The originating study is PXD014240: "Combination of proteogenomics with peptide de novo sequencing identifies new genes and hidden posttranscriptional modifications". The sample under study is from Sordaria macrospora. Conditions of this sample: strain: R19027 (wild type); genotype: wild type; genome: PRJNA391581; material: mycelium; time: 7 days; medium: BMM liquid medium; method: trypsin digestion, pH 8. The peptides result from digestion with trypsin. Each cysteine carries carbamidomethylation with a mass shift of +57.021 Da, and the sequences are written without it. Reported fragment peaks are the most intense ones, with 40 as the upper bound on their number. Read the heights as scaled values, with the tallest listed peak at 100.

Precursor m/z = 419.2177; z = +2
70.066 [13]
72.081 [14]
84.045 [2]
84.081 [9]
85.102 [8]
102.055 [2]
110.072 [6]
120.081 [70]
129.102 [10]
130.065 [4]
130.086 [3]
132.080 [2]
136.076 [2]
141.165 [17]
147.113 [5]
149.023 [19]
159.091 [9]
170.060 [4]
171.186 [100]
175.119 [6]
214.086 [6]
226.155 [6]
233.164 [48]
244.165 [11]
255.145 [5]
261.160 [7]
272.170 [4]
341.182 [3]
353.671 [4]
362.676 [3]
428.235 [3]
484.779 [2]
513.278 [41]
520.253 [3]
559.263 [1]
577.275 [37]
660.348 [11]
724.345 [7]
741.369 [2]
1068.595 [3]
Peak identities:
120.081	imm. F
233.164	a2
513.278	y5-CH4SO
577.275	y5
70.066	imm. P
660.348	y6-CH4SO
724.345	y6
261.160	b2
175.119	y1
255.145	y2-NH3
272.170	y2
353.671	y6-H2O²⁺
520.253	y4
362.676	y6²⁺
559.263	y5-H2O
Shortlist:
1. LFGTM[Oxidation]PR - firm
Mods: oxidation on M5
Elemental formula: C37H60N10O10S
Precursor mass error: -0.7 ppm
Explained intensity: 51%
Observed mass: 836.421 Da
Stretches of unproven order: T4-M5